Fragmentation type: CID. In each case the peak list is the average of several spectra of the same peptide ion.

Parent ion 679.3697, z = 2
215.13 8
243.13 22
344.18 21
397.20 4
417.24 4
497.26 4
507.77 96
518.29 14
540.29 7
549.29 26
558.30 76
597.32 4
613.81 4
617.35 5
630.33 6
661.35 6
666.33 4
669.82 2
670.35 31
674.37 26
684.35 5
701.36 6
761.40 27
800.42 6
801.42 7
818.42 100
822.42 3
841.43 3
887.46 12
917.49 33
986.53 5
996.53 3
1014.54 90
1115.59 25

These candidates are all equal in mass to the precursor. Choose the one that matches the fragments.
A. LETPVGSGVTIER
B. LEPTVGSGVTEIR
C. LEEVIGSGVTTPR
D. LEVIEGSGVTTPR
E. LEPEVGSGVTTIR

Choose A, LETPVGSGVTIER. The b and y ions that match come to 16 for A, 13 for B, 5 for C, 3 for D and 3 for E.

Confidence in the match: confident
Interpreted peaks:
y(8): 818.42
y(10)^2: 507.77
y(10): 1014.54
y(11)^2: 558.30
y(9): 917.49
precursor-H2O^2: 670.35
y(7): 761.40
y(6): 674.37
y(11)-H2O^2: 549.29
y(11): 1115.59
b(2): 243.13
b(3): 344.18
y(4): 518.29
a(2): 215.13
b(5): 540.29
y(8)-H2O: 800.42
y(5): 617.35
b(7): 684.35
y(12)-H2O^2: 613.81
y(3): 417.24
internal PVGSGV: 497.26
b(6): 597.32
b(7)-H2O: 666.33
y(10)-H2O: 996.53
b(9)-H2O: 822.42